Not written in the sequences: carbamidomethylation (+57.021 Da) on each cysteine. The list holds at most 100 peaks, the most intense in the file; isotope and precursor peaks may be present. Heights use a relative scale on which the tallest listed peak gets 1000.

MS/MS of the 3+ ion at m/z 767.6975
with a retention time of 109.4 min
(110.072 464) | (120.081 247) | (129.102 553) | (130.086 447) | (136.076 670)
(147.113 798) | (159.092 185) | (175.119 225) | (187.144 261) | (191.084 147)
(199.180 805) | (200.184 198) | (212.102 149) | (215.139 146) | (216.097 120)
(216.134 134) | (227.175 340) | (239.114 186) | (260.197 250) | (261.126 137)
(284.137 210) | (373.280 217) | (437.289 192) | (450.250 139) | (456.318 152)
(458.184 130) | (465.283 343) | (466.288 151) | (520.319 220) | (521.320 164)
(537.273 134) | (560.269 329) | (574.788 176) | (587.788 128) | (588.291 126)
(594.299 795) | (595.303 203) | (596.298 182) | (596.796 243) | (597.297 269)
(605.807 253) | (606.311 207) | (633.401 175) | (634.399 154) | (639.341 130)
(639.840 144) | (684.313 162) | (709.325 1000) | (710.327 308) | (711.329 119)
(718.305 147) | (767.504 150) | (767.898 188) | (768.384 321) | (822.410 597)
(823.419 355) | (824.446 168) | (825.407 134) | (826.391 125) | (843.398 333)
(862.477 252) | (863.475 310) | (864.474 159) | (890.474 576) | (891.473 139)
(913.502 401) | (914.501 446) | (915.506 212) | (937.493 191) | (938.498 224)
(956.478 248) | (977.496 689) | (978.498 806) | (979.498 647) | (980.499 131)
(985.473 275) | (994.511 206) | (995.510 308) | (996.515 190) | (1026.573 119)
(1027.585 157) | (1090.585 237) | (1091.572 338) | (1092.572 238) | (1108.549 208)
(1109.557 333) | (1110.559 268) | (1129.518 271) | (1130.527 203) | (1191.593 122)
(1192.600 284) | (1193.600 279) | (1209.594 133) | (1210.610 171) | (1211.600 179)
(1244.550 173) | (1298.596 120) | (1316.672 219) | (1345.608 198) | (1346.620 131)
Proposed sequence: SKATGDPWLTDGSYLDGSGFAR, very strong, 99%
Modifications: none | Chemical formula: C101H149N27O35 | Calculated monoisotopic mass: 2300.0709 Da | Matched intensity: 27% | Bonds covered: 13 of 21 | Stretches of unproven order: S1-K2, A3-D6, P7-W8, G12-S13, G19-A21
Fragment matches: {"120.081": "imm. F", "136.076": "imm. Y", "159.092": "imm. W", "175.119": "y(1)", "216.134": "b(2)", "450.250": "y(4)", "537.273": "y(5)", "560.269": "b(6)", "594.299": "y(6)", "595.303": "y(6) M+1", "709.325": "y(7)", "710.327": "y(7) M+1", "711.329": "y(7) M+2", "822.410": "y(8)", "823.419": "y(8) M+1", "843.398": "b(8)", "956.478": "b(9)", "985.473": "y(9)", "1129.518": "y(11)", "1130.527": "y(11) M+1", "1244.550": "y(12)", "1298.596": "b(13)-H2O", "1345.608": "y(13)", "1346.620": "y(13) M+1"}
Probable second peptide in the scan: IITHPNFNGNTLDNDIM(ox)LIK/3 at m/z 767.06, with y(1) 147.113, b(2) 227.175, y(2) 260.197, y(3) 373.280, b(4) 465.283, y(4) 520.319, y(5) 633.401, b(8) 937.493, y(8) 977.496, b(9) 994.511, y(9) 1090.585, b(10) 1108.549, b(11) 1209.594

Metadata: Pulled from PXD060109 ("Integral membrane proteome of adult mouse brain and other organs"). Taxonomy: Mus musculus. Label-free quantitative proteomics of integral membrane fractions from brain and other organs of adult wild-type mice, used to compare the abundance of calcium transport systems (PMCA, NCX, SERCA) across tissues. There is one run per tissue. The peptides come from proteins digested with trypsin.